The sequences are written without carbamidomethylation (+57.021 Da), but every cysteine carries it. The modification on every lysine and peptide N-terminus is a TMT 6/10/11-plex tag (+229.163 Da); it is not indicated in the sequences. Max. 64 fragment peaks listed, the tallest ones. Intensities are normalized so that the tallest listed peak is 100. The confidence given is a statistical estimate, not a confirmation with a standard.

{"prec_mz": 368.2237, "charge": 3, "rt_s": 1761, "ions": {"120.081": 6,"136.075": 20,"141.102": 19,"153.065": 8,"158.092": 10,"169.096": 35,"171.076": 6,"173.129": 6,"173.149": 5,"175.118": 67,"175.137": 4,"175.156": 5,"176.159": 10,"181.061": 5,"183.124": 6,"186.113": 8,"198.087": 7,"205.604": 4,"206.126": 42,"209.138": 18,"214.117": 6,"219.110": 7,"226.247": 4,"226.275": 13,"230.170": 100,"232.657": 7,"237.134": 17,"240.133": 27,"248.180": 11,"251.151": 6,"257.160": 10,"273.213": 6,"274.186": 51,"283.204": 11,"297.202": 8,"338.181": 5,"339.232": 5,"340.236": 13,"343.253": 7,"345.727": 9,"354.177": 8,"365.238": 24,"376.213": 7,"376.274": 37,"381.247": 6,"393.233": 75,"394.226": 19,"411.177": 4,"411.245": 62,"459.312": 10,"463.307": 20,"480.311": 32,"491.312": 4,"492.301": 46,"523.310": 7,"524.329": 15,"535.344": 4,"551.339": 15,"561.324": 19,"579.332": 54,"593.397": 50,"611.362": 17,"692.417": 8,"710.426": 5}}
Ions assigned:
  230.17 intact tag
  393.23 b1
  175.12 y1
  411.25 y3
  579.33 b3
  274.19 y2
  492.30 b2
  206.13 y3(2+)
  365.24 a1
  136.08 immonium Y
  561.32 b3-H2O
  209.14 internal HV-CO
  237.13 internal HV
  611.36 y5
  524.33 y4
  551.34 a3
  158.09 y1-NH3
  257.16 y2-NH3
  692.42 b4
  251.15 internal LH
  338.18 internal SLH
  710.43 y6
ID: YVSLHVR (prob. 0.99)
Modified residues: only the fixed ones
Calculated monoisotopic mass: 1101.6498 Da
Precursor mass error: -0.5 ppm
Share of listed intensity explained: 59%
Cleavages seen: 6 of 6
Neutral mass: 1101.649 Da

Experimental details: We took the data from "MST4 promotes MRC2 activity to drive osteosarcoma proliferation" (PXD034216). Sample species: Homo sapiens. Sample conditions: strain: SaOS-2; material: osteosarcoma cells; tmt mix: MST4 overexpression and empty vector control, three replicates each. Proteins were cut into peptides with trypsin. Spectra from Orbitrap Fusion, fragmentation method HCD.